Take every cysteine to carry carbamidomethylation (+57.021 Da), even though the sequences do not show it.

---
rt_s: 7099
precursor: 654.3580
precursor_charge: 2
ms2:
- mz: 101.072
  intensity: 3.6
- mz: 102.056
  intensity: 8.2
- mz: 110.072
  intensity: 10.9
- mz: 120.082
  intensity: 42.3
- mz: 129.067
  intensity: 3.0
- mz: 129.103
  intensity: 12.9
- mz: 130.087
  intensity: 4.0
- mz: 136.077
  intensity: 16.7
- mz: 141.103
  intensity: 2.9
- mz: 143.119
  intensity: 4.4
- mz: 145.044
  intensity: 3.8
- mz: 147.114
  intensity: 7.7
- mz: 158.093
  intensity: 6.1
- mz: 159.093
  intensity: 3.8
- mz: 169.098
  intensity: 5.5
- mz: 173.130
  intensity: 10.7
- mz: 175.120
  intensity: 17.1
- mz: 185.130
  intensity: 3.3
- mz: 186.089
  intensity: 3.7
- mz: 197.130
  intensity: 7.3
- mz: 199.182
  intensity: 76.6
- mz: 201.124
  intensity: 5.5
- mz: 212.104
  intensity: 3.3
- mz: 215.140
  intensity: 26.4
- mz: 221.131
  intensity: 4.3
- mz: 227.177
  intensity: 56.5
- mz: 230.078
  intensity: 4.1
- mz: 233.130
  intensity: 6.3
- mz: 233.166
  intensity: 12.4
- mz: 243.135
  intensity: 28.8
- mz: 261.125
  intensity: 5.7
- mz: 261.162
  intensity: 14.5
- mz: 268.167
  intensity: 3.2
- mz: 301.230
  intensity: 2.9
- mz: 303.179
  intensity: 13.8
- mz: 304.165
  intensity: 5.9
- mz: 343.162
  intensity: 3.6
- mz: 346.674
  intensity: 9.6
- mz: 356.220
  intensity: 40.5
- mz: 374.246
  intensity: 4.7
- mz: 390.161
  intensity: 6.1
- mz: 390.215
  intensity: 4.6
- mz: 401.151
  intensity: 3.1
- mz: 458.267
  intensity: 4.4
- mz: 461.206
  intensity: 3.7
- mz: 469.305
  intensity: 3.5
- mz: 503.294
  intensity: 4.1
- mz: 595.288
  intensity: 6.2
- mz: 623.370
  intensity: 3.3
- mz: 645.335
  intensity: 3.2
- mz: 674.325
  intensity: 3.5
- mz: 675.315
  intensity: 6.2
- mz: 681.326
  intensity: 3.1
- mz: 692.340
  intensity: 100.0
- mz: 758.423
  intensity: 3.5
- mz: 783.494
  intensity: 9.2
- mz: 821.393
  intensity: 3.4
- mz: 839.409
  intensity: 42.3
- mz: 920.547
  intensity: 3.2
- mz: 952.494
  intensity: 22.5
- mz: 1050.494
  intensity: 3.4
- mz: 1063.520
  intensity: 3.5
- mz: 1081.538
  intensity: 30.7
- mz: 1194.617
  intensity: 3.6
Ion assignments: 101.072 internal AG-CO; 102.056 immonium E; 120.082 immonium F; 129.067 internal AG; 136.077 immonium Y; 158.093 y(1)-NH3; 175.120 y(1); 199.182 a(2); 215.140 internal LE-CO; 227.177 b(2); 233.130 internal PY-CO; 233.166 internal LF-CO; 243.135 internal LE; 261.125 internal PY; 261.162 internal LF; 303.179 y(3); 346.674 y(6)(2+); 356.220 b(3); 461.206 internal PYEA; 469.305 b(4); 595.288 y(5); 674.325 y(6)-H2O; 675.315 y(6)-NH3; 692.340 y(6); 821.393 y(7)-H2O; 839.409 y(7); 952.494 y(8); 1063.520 y(9)-H2O; 1081.538 y(9); 1194.617 y(10)
Best hit: LLELFPYEAGR (firm, 99%)
PTMs: none
Formula: C62H94N14O17
Monoisotopic mass: 1306.6921 Da
Mass error: +7.1 ppm
Matched intensity: 78%
Bonds covered: 8 of 10
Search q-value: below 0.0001
Source protein: Phosphatidylinositol-3-phosphate-binding protein (BEM1, A0A1D8PLB6)
Position in protein: 339-349
Taxon: Candida albicans
Measured neutral mass: 1306.701 Da
Residues whose order the peaks leave open: Y7-E8, A9-G10

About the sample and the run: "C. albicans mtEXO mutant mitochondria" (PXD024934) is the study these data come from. The biological material was derived from Candida albicans. Conditions of this sample: material: isolated mitochondria; extract: FASP trypsin digest. Digestion of the proteins employed trypsin. These are HCD spectra acquired on LTQ Orbitrap Elite.